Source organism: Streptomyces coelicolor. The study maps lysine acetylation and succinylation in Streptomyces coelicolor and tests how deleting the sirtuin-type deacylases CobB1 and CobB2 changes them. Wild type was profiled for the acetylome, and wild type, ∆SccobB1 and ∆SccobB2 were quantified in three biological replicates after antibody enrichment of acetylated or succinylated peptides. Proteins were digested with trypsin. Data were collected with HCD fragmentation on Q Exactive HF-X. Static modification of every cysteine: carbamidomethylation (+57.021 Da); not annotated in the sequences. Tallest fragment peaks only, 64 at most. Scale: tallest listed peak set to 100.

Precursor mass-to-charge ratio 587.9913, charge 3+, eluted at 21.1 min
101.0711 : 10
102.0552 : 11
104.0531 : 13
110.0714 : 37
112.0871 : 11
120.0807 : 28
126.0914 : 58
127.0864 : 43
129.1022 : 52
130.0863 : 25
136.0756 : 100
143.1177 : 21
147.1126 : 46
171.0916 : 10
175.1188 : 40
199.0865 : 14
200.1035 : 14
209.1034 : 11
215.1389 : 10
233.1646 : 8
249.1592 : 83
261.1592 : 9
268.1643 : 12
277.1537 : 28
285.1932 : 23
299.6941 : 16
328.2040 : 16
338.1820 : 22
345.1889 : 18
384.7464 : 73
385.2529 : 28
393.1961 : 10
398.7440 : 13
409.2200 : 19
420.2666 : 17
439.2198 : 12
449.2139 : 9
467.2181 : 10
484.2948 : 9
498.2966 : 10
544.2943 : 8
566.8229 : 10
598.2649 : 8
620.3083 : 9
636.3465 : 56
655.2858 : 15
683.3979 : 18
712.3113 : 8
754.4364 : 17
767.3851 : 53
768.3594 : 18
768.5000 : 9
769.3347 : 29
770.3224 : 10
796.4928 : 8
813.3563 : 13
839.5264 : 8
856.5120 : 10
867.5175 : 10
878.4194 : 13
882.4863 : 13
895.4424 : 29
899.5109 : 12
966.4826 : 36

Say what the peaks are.
175.12 y1
409.22 y3
636.35 y5
767.39 y6
895.44 y7
966.48 y8
683.40 b6
398.74 b7 2+
867.52 b8
498.30 b9 2+
878.42 y7-NH3
439.22 y7-H2O 2+
839.53 a8
101.07 immonium Q
104.05 immonium M
112.09 immonium R-NH3
120.08 immonium F
126.09 immonium K(ac)-NH3
143.12 immonium K(ac)

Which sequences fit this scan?
RKPPFGIAQMGK(ac)SFR
Match probability: 99%